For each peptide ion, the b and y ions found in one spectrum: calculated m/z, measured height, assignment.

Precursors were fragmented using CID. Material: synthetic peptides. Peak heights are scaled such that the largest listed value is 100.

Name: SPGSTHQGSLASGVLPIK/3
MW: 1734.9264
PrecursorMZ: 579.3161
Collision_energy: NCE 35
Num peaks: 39
185.092 4 b(2)
242.114 2 b(3)
260.197 2 y(2)
329.146 4 b(4)
348.159 5 b(7)++
357.250 26 y(3)
376.670 7 b(8)++
392.750 4 y(8)++
420.186 8 b(9)++
430.193 1 b(5)
449.292 4 y(9)++
470.334 18 y(4)
476.728 39 b(10)++
492.808 3 y(10)++
512.246 61 b(11)++
521.319 3 y(11)++
555.762 32 b(12)++
567.252 48 b(6)
569.402 18 y(5)
584.273 2 b(13)++
626.424 59 y(6)
633.807 13 b(14)++
690.349 11 b(15)++
695.311 8 b(7)
704.401 7 y(14)++
713.456 100 y(7)
738.876 3 b(16)++
747.917 5 y(15)++
752.332 4 b(8)
776.428 42 y(16)++
784.493 52 y(8)
795.418 10 b(17)++
824.954 1 y(17)++
839.364 11 b(9)
897.577 8 y(9)
952.448 7 b(10)
984.609 2 y(10)
1023.485 5 b(11)
1041.630 2 y(11)

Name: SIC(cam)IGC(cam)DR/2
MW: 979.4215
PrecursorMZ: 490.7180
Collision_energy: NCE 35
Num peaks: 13
175.119 3 y(1)
201.123 12 b(2)
290.146 2 y(2)
361.154 25 b(3)
390.660 100 y(6)++
447.202 3 y(7)++
450.177 6 y(3)
474.238 20 b(4)
507.198 46 y(4)
531.260 2 b(5)
620.282 32 y(5)
780.313 68 y(6)
806.317 2 b(7)

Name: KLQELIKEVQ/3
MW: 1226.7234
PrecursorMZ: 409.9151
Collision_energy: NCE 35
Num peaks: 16
147.076 8 y(1)
242.186 1 b(2)
250.147 1 b(4)++
306.689 4 b(5)++
308.687 5 y(5)++
363.231 4 b(6)++
365.229 3 y(6)++
370.245 2 b(3)
491.800 5 b(8)++
499.287 24 b(4)
503.282 19 y(4)
541.334 100 b(9)++
550.322 14 y(9)++
612.372 20 b(5)
616.366 19 y(5)
725.456 17 b(6)